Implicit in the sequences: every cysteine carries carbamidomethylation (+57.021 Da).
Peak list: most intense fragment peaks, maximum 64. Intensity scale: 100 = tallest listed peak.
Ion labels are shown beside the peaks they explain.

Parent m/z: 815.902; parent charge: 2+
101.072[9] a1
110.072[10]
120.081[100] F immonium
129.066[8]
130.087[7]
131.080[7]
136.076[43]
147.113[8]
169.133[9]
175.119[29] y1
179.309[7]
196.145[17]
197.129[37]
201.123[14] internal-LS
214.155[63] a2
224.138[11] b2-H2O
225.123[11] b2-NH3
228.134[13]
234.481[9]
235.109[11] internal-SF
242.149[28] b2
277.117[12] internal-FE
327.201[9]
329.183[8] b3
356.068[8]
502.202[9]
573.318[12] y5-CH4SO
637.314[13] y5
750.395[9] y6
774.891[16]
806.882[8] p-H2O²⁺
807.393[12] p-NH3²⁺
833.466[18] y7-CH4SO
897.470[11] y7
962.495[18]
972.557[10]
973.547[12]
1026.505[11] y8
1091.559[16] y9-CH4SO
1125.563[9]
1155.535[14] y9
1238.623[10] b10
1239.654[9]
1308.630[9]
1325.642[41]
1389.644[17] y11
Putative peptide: QLSFEEFIMLM(ox)AR
How sure: 55%
Close rivals: QLSFEEFIM(ox)LMAR - 45%
Protein: Protein S100-A9 (S100A9, P06702) | Protein positions: 73-85 | Taxon: Homo sapiens

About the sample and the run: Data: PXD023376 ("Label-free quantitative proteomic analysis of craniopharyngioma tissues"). Organism: Homo sapiens. The sample: material: tumor tissue; clinical group: papillary craniopharyngioma. Protease: trypsin. Acquisition: HCD on Q Exactive Plus.